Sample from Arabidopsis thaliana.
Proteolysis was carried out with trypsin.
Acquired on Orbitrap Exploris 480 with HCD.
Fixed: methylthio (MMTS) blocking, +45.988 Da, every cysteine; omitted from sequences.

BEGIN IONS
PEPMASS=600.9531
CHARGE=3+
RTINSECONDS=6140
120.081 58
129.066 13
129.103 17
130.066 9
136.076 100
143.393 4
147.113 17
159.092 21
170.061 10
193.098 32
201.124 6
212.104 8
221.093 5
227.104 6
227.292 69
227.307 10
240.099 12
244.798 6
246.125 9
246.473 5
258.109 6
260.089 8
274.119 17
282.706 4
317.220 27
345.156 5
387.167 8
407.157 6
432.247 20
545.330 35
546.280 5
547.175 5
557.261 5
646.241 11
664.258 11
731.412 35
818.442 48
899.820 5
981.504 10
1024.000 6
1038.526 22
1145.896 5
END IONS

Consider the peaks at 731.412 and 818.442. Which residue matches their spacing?
They sit 87.030 apart, and that matches serine (S) (residue mass 87.032).

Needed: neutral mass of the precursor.
(m/z − 1.00728) × 3 = 1799.837 Da.

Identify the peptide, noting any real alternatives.
#1 EQFSDGVGYSWIDGLK (confidence 99%)

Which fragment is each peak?
- 147.113: y1 +K
- 317.220: y3 +GL
- 432.247: y4 +D
- 545.330: y5 +I
- 731.412: y6 +W
- 818.442: y7 +S
- 981.504: y8 +Y
- 1038.526: y9 +G
- 258.109: b2 +EQ
- 664.258: b6
- 129.103: y1-18
- 240.099: b2-18
- 387.167: b3-18
- 646.241: b6-18
- 193.098: int. GY-28
- 221.093: int. GY
- 246.125: int. SW-28
- 260.089: int. SDG
- 274.119: int. SW
- 407.157: int. FSDG
- 120.081: immonium F
- 136.076: immonium Y
- 159.092: immonium W

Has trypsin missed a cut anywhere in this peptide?
No site was missed.

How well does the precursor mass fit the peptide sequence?
Calculated m/z: 600.9528; error: +0.5 ppm.

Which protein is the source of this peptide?
Asparagine synthetase [glutamine-hydrolyzing] 1 (ASN1, P49078), residues 451 to 466 (not unique: other genes encoding it, 8).

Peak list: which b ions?
b2 and b6.